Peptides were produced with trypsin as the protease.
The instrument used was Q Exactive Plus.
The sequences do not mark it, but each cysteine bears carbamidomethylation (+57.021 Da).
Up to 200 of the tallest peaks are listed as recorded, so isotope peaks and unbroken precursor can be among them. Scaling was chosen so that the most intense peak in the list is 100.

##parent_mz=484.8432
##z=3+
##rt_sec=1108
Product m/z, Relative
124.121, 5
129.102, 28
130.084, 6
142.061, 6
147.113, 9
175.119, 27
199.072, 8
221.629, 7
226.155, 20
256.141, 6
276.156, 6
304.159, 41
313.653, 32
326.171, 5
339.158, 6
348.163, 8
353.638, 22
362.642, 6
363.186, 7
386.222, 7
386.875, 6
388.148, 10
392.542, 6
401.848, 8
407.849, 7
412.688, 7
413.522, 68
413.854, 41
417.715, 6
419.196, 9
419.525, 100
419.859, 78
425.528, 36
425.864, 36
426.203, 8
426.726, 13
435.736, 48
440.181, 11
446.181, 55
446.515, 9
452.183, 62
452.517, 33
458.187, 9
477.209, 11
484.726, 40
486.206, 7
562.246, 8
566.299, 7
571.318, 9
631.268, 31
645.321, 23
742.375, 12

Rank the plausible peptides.
ERRS[Phospho]DS[Phospho]EEER (near certain, 99%)

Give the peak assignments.
y1: 175.12
b3 2+: 221.63
b4-H3PO4 2+: 256.14
y2: 304.16
b5-H3PO4 2+: 313.65
b5-H2O 2+: 353.64
b5 2+: 362.64
parent-H3PO4 3+: 452.18
parent-H3PO4 3+ M+1: 452.52
y4: 562.25
y5-H3PO4: 631.27

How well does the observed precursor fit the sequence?
By calculation the m/z is 484.8433, which means an error of -0.1 ppm.